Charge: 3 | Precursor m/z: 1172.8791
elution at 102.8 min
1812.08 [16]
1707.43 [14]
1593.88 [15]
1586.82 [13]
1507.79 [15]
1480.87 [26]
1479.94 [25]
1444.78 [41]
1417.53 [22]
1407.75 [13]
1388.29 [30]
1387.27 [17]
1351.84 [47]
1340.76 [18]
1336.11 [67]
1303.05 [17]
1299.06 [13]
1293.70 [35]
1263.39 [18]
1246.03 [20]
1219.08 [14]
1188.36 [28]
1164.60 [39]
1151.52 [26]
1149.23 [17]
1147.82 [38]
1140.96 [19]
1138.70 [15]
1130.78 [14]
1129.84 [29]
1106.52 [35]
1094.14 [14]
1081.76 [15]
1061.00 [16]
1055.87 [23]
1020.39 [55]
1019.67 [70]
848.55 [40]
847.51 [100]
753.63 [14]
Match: AEGSDVANAVLDGADC(cam)IMLSGETAKGDYPLEAVR with a sodium ion in place of a proton (+21.982 Da); the site is not settled
ID confidence: 0.40
Could also be: something unlisted (prob. 0.60)
Ion assignments:
y7: 847.51
y9: 1019.67
y25(2+): 1351.84
y7 isotope: 848.55
y10: 1147.82
y32(3+): 1106.52
y10-18: 1129.84
y22(2+): 1188.36
y28(2+): 1479.94
y19(2+): 1055.87
b28(2+): 1417.53
y23(2+): 1246.03
y26(2+): 1387.27
b18: 1812.08
y10-18 isotope: 1130.78
y14(2+): 753.63
y30(2+) or b31(2+): 1586.82
b15: 1407.75

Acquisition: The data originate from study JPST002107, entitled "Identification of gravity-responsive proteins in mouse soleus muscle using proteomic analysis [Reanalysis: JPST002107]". Organism: Mus musculus. Sample details: strain: C57BL/6J; material: soleus muscle; treatment: hypergravity. Proteolysis was carried out with trypsin. Mass spectrometer: LTQ Orbitrap Elite. Fragment masses are of low resolution, good to about 0.5 m/z.